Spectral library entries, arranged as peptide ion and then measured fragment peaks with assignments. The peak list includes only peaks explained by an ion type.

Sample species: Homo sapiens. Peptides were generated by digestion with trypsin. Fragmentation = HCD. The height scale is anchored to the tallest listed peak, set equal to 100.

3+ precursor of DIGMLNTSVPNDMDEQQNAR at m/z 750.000
175.1188=21 [y1]
201.1231=50 [a2]
212.1025=22 [int PN]
229.1183=16 [b2]
246.1560=7 [y2]
286.1396=44 [b3]
327.1296=56 [int PND]
360.1976=17 [y3]
488.2599=29 [y4]
530.2667=8 [b5]
573.1978=24 [int PNDMD]
599.2971=7 [y5-NH3]
616.3155=38 [y5]
650.2783=7 [y11-H2O²⁺]
650.7657=27 [y11-NH3²⁺]
659.2761=100 [y11²⁺]
727.3441=16 [b7-H2O]
728.3329=17 [b7-NH3]
745.3561=44 [b7]
814.3685=7 [b8-H2O]
860.3849=92 [y7]
913.4360=22 [b9-H2O]
931.4601=14 [b9]
991.4337=19 [y8]
1106.4532=16 [y9]
1220.4926=14 [y10]
1317.5408=53 [y11]
How sure: almost certain

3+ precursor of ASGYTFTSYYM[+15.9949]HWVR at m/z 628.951
131.0816=36 [a2]
136.0757=100 [imm. Y]
141.0658=11 [b2-H2O]
159.0763=30 [b2]
159.0915=12 [imm. W]
175.1189=26 [y1]
193.0971=34 [int GY-CO]
198.0873=27 [b3-H2O]
221.0938=12 [int GY]
221.1284=46 [int TF-CO]
249.1233=25 [int TF]
274.1869=14 [y2]
304.1293=10 [int GYT-H2O]
322.1410=11 [int GYT]
460.2664=24 [y3]
535.7463=10 [y7²⁺]
579.2637=24 [y8²⁺]
597.3262=27 [y4]
680.3618=14 [y5-CH4SO]
703.3201=28 [y10²⁺]
721.8474=9 [y11-CH4SO²⁺]
744.3615=16 [y5]
744.8428=8 [y11-H2O²⁺]
745.3482=9 [y11-H2O²⁺ 13C]
753.8453=21 [y11²⁺]
843.4284=23 [y6-CH4SO]
907.4225=28 [y6]
1006.4838=10 [y7-CH4SO]
1070.4869=15 [y7]
1093.5210=22 [y8-CH4SO]
1157.5183=27 [y8]
1194.5708=19 [y9-CH4SO]
1258.5715=24 [y9]
How sure: almost certain